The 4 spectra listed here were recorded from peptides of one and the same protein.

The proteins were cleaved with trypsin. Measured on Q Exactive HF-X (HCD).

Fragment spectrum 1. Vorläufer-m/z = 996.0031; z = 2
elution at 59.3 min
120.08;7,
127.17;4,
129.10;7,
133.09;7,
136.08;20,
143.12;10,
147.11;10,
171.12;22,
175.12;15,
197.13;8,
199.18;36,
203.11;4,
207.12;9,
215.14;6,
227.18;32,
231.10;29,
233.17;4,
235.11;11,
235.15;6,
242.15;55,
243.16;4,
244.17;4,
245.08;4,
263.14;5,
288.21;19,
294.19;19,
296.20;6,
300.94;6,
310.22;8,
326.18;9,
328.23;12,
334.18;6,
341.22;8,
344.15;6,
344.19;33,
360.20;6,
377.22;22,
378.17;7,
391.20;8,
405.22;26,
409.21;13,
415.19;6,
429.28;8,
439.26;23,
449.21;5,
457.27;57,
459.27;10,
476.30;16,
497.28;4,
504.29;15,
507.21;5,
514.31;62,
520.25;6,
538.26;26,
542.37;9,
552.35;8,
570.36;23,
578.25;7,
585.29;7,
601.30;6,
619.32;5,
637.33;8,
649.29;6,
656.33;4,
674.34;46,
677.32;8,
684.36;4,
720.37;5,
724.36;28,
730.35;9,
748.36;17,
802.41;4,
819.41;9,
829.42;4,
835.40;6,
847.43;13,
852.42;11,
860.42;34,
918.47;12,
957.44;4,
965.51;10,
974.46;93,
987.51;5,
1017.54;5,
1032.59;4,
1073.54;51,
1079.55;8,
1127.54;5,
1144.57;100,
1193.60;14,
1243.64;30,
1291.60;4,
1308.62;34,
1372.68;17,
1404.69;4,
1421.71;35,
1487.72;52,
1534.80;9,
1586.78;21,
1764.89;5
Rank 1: GLAYVDEVAVNWC[+57.0215]PELR (very strong, 99%)
Peak annotations: 136.08 -> imm. Y | 143.12 -> a2 | 171.12 -> b2 | 175.12 -> y1 | 207.12 -> int AY-CO | 235.11 -> int AY | 235.15 -> int YV-CO | 242.15 -> b3 | 245.08 -> int DE | 263.14 -> int YV | 288.21 -> y2 | 334.18 -> int AYV | 344.15 -> int VDE | 377.22 -> a4 | 378.17 -> int YVD | 405.22 -> b4 | 415.19 -> int DEVA | 449.21 -> int AYVD | 476.30 -> a5 | 497.28 -> y4-NH3 | 504.29 -> b5 | 507.21 -> int YVDE | 514.31 -> y4 | 601.30 -> b6-H2O | 619.32 -> b6 | 656.33 -> y5-H2O | 674.34 -> y5 | 730.35 -> b7-H2O | 748.36 -> b7 | 829.42 -> b8-H2O | 847.43 -> b8 | 860.42 -> y6 | 918.47 -> b9 | 957.44 -> y7-NH3 | 974.46 -> y7 | 1017.54 -> b10 | 1073.54 -> y8 | 1127.54 -> y9-NH3 | 1144.57 -> y9 | 1243.64 -> y10 | 1372.68 -> y11 | 1487.72 -> y12 | 1586.78 -> y13

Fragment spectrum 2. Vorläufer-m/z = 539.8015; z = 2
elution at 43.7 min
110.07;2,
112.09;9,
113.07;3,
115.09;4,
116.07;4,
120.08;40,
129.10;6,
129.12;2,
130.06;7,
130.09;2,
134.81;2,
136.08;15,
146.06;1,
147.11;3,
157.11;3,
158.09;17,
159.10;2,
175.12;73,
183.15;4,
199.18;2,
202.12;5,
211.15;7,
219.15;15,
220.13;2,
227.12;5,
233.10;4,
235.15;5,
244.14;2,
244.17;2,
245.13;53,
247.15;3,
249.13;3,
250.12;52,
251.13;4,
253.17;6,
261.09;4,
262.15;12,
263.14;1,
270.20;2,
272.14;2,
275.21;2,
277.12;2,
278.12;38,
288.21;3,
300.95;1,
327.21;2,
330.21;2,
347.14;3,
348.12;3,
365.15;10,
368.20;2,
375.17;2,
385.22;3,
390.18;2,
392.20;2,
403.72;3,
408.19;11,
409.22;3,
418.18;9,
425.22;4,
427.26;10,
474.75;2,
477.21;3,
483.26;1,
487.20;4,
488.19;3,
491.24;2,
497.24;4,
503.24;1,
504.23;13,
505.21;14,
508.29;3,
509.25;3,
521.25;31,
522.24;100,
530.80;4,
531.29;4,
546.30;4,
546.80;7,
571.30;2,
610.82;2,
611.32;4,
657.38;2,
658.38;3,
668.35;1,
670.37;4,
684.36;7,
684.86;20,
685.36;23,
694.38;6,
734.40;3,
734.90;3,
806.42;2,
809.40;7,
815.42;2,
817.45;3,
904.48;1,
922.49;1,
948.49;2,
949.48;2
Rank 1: LRDWVFSR (very strong, 99%)
Peak annotations: 112.09 -> imm. R-NH3 | 120.08 -> imm. F | 129.12 -> imm. R | 157.11 -> y1-H2O | 158.09 -> y1-NH3 | 159.10 -> imm. W | 175.12 -> y1 | 244.14 -> y2-H2O | 245.13 -> y2-NH3 | 253.17 -> b2-NH3 | 262.15 -> y2 | 270.20 -> b2 | 368.20 -> b3-NH3 | 385.22 -> b3 | 392.20 -> y3-NH3 | 409.22 -> y3 | 474.75 -> y7-NH3²⁺ | 483.26 -> y7²⁺ | 508.29 -> y4 | 530.80 -> precursor-H2O²⁺ | 531.29 -> precursor-NH3²⁺ | 571.30 -> b4 | 670.37 -> b5 | 694.38 -> y5 | 809.40 -> y6 | 817.45 -> b6 | 904.48 -> b7 | 948.49 -> y7-NH3

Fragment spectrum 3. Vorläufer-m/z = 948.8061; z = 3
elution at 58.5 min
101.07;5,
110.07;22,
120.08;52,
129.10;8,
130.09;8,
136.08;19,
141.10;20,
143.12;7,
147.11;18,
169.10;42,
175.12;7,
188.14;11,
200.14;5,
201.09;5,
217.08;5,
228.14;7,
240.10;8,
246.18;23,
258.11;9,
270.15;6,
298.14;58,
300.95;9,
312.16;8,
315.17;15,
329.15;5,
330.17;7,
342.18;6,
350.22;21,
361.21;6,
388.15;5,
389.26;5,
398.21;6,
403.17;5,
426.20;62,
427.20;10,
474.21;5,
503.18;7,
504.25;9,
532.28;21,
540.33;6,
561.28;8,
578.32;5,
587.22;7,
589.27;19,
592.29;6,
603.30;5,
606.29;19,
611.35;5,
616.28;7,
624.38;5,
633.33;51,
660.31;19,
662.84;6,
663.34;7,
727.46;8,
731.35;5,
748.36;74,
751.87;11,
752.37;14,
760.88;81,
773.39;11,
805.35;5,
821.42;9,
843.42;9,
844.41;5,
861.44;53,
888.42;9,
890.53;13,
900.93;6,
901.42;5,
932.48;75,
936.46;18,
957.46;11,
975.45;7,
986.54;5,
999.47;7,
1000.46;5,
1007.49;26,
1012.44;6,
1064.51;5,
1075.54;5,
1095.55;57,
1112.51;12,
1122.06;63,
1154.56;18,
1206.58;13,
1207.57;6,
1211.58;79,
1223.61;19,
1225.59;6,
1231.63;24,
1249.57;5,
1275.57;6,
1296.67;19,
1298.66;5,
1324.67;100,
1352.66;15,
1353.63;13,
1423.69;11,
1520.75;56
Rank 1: VLHPMGWDAFGLPAEQYAIDTGNDVK (very strong, 99%)
Peak annotations: 101.07 -> imm. Q | 110.07 -> imm. H | 120.08 -> imm. F | 129.10 -> y1-H2O | 130.09 -> y1-NH3 | 136.08 -> imm. Y | 141.10 -> int PA-CO | 147.11 -> y1 | 169.10 -> int PA | 201.09 -> int AE | 217.08 -> int DT | 240.10 -> int EQ-H2O | 246.18 -> y2 | 258.11 -> int EQ | 298.14 -> int PAE | 312.16 -> int IDT-H2O | 329.15 -> int AEQ | 330.17 -> int IDT | 350.22 -> b3 | 361.21 -> y3 | 388.15 -> int DTGN | 426.20 -> int PAEQ | 504.25 -> b9²⁺ | 532.28 -> y5 | 578.32 -> b5 | 589.27 -> int PAEQY | 603.30 -> y11-H2O²⁺ | 606.29 -> b11²⁺ | 633.33 -> y6 | 660.31 -> int PAEQYA | 662.84 -> b12²⁺ | 663.34 -> b12²⁺ iso1 | 748.36 -> y7 | 751.87 -> y14-H2O²⁺ | 752.37 -> y14-NH3²⁺ | 760.88 -> y14²⁺ | 821.42 -> b7 | 844.41 -> y8-NH3 | 861.44 -> y8 | 932.48 -> y9 | 936.46 -> b8 | 1007.49 -> b9 | 1095.55 -> y10 | 1154.56 -> b10 | 1206.58 -> y11-NH3 | 1211.58 -> b11 | 1223.61 -> y11 | 1296.67 -> a12 | 1324.67 -> b12 | 1352.66 -> y12 | 1423.69 -> y13 | 1520.75 -> y14

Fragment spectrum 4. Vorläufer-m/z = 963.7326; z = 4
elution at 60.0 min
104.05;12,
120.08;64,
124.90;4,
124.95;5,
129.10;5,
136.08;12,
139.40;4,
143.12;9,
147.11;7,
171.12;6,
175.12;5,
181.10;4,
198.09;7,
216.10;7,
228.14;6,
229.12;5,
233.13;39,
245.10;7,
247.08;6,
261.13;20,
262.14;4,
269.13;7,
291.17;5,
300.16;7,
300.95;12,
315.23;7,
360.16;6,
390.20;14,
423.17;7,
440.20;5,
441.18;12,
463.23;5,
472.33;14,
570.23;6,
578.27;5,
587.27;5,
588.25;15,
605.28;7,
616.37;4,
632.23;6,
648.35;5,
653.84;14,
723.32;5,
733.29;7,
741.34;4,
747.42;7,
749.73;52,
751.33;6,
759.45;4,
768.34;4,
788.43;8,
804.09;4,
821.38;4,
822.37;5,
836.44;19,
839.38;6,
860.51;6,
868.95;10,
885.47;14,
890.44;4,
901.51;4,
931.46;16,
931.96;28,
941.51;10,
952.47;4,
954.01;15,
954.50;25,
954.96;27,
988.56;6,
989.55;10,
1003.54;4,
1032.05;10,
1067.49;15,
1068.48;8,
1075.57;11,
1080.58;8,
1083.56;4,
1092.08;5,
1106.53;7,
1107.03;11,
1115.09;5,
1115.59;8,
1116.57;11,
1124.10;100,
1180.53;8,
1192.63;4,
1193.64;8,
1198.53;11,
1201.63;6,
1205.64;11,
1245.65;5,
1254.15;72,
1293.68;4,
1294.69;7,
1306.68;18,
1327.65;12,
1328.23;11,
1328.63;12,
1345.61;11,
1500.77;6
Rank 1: GGTAGNFYALDMFPYPSGVGLHVGHPEGYTATDILAR (very strong, 99%)
Peak annotations: 104.05 -> imm. M | 120.08 -> imm. F | 136.08 -> imm. Y | 143.12 -> int GL-CO | 171.12 -> int GL | 175.12 -> y1 | 198.09 -> b3-H2O | 216.10 -> b3 | 229.12 -> int LD | 233.13 -> int PY-CO | 247.08 -> int DM | 261.13 -> int PY | 269.13 -> b4-H2O | 300.16 -> int ALD | 360.16 -> int LDM | 440.20 -> b6-H2O | 441.18 -> b6-NH3 | 463.23 -> int YALD | 472.33 -> y4 | 587.27 -> b7-H2O | 588.25 -> b7-NH3 | 605.28 -> b7 | 653.84 -> y12²⁺ | 749.73 -> y22³⁺ | 759.45 -> y7 | 768.34 -> b8 | 804.09 -> y23³⁺ | 821.38 -> b9-H2O | 822.37 -> b9-NH3 | 836.44 -> y24³⁺ | 839.38 -> b9 | 860.51 -> y8 | 868.95 -> y16²⁺ | 885.47 -> y25³⁺ | 952.47 -> b10 | 954.01 -> y18²⁺ | 1003.54 -> y19²⁺ | 1032.05 -> y20²⁺ | 1067.49 -> b11 | 1075.57 -> y21²⁺ | 1080.58 -> y10 | 1115.09 -> y22-H2O²⁺ | 1115.59 -> y22-NH3²⁺ | 1124.10 -> y22²⁺ | 1180.53 -> b12-H2O | 1198.53 -> b12 | 1205.64 -> y23²⁺ | 1245.65 -> y24-NH3²⁺ | 1254.15 -> y24²⁺ | 1306.68 -> y12 | 1345.61 -> b13 | 1500.77 -> y14
Looks chimeric with: M[+15.9949]PEEETGFSLGDLLGADK/2 at m/z 962.96, with 147.11 -> y1 | 245.10 -> b2 | 262.14 -> y2 | 390.20 -> y4 | 616.37 -> y6 | 632.23 -> b5 | 788.43 -> y8 | 901.51 -> y9 | 1192.63 -> y12

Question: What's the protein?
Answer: Leucine--tRNA ligase (leuS, A0A2X0SDT2, Brochothrix thermosphacta).

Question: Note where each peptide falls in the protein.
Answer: GGTAGNFYALDMFPYPSGVGLHVGHPEGYTATDILAR (27-63), VLHPMGWDAFGLPAEQYAIDTGNDVK (72-97), GLAYVDEVAVNWCPELR (146-162), LRDWVFSR (412-419).

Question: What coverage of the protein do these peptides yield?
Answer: 11% coverage, from 88 of 805 residues.